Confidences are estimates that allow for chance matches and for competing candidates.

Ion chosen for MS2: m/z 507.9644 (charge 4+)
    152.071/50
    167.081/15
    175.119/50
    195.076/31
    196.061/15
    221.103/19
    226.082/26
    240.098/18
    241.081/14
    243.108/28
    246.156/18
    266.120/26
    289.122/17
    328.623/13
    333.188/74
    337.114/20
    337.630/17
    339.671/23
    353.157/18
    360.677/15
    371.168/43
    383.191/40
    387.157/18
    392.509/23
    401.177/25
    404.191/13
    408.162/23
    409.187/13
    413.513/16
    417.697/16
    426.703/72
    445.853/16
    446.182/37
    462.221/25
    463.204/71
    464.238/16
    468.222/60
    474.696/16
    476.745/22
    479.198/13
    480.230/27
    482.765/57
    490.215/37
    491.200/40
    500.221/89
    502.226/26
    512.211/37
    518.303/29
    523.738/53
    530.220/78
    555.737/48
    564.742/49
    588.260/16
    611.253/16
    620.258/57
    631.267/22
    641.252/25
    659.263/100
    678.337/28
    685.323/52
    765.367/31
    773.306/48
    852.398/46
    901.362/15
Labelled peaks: 175.12: y1; 243.11: NQ internal; 246.16: y2; 333.19: y3; 339.67: y5^2+; 383.19: y6^2+; 387.16: b6^2+; 401.18: b3; 417.70: y7-18^2+; 426.70: y7^2+; 468.22: y8-64^2+; 500.22: y8^2+; 502.23: a4; 512.21: b4-18; 518.30: y4; 530.22: b4; 555.74: y9-18^2+; 564.74: y9^2+; 620.26: y10-17^2+; 631.27: a5; 641.25: b5-18; 659.26: b5; 678.34: y5; 765.37: y6; 773.31: b6; 852.40: y7; 901.36: b7
Ranked matches:
1. ERDEENQEM[Oxidation]SSC[Carbamidomethyl]K[Carbamidomethyl]SAR, 0.90
Mass error: +0.6 ppm
Intensity explained: 55%
Backbone bonds with an ion: 13 of 15
Precursor neutral mass: 2027.828 Da

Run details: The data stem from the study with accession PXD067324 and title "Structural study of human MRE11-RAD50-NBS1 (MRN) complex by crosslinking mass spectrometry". The origin of the sample is Homo sapiens. Conditions of this sample: material: purified recombinant MRN complex with ATM and DNA; strain: Expi293F (expression host); treatment: BS3 crosslinking with 80 bp dsDNA, ATP and ATM; extract: in-gel trypsin digest. Protease: trypsin. Tandem mass spectra were obtained on Orbitrap Exploris 480. Multiply charged fragments may be listed at their singly charged m/z, since the data were charge-deconvoluted.